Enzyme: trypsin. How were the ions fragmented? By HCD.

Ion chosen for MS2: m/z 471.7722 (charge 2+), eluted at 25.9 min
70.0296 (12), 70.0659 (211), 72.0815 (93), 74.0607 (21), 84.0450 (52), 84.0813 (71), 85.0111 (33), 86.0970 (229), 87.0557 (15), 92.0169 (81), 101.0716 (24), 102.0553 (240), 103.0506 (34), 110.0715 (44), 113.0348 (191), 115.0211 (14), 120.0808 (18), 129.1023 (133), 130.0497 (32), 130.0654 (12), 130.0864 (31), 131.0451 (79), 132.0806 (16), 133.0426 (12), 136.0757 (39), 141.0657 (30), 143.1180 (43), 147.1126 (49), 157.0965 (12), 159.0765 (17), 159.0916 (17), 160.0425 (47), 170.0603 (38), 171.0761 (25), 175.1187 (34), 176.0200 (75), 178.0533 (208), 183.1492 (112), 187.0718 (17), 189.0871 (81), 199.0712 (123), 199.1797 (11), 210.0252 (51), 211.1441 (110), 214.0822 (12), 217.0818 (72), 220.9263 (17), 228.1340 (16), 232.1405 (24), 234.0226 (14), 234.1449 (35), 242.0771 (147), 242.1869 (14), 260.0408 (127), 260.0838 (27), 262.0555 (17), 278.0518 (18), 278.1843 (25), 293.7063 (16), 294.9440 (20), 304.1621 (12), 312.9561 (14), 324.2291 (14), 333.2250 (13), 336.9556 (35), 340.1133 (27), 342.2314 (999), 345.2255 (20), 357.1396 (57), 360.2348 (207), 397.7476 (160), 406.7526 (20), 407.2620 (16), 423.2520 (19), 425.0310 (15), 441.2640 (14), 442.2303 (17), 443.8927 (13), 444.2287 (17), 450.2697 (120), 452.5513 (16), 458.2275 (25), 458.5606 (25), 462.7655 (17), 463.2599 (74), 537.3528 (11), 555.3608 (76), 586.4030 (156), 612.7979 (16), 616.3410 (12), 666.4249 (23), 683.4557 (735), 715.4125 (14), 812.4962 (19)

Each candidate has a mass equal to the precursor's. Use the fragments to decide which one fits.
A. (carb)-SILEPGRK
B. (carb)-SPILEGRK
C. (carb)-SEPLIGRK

(carb)-SEPLIGRK, option C. Count the b and y ions that match: 5 for A, 5 for B and 10 for C.

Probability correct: 0.90
Peak assignments: 342.2314 y6(2+), 683.4557 y6, 102.0553 imm. E, 86.0970 imm. L/I, 70.0659 imm. P, 360.2348 y3, 397.7476 y7-18(2+), 586.4030 y5, 242.0771 b2-18, 129.1023 y1-18, 183.1492 int(PL-28), 211.1441 int(PL), 131.0451 b1, 463.2599 precursor-17(2+), 84.0813 imm. K-17, 357.1396 b3, 84.0450 imm. E-18, 147.1126 y1, 103.0506 a1, 130.0864 y1-17, 666.4249 y6-17, 406.7526 y7(2+), 812.4962 y7, 462.7655 precursor-18(2+), 293.7063 y5(2+), 324.2291 int(PLI), 537.3528 int(PLIGR)